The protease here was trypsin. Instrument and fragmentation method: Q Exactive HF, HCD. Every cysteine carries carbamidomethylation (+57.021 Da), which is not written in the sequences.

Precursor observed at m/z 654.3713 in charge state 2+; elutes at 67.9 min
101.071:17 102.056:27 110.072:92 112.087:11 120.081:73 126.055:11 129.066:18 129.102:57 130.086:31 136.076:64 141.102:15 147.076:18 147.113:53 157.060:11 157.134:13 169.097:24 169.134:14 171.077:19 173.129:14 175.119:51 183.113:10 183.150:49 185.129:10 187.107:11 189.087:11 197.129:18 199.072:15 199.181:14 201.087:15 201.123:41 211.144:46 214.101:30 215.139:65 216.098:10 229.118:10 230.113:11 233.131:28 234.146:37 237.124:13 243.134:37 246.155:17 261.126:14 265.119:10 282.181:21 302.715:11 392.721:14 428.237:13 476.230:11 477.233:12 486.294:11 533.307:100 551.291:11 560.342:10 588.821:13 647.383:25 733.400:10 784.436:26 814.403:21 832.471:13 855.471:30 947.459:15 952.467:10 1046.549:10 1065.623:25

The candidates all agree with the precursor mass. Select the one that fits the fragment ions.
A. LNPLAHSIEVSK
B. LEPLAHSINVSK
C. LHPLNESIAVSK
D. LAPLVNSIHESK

B, i.e. LEPLAHSINVSK. Series b and y, matched ions: 3 for A, 11 for B, 3 for C and 5 for D.

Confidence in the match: 99%
Fragment annotation:
533.31	y10²⁺
110.07	H immonium
215.14	a2
129.10	y1-H2O
147.11	y1
234.15	y2
243.13	b2
130.09	y1-NH3
855.47	y8
102.06	E immonium
784.44	y7
1065.62	y10
647.38	y6
282.18	PLA internal
392.72	y7²⁺
588.82	y11-H2O²⁺
428.24	y8²⁺
560.34	y5